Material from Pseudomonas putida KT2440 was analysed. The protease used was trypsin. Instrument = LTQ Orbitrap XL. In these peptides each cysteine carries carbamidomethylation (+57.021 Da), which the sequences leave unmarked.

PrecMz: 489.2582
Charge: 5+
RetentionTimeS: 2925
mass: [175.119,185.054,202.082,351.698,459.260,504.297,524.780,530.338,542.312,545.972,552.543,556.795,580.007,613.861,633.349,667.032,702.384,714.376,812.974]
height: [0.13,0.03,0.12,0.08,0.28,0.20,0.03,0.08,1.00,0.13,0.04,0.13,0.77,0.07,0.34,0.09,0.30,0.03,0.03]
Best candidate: SNQNTCINQRPLVSKGDKVQR
Certainty: 99%
Mods: only the fixed ones; Precursor error: -0.5 ppm; Intensity explained: 90%; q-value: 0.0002; Source protein: DNA-directed RNA polymerase subunit beta (rpoB, Q88QP2); Location: 764-784; Species: Pseudomonas putida; Observed mass: 2441.255 Da
Peak identities:
mz,ion
175.119,y1
530.338,y4
702.384,y6
351.698,y6^2
459.260,y8^2
613.861,y11^2
504.297,y13^3
542.312,y14^3
580.007,y15^3
633.349,y16^3
667.032,y17^3
202.082,b2
185.054,b2-17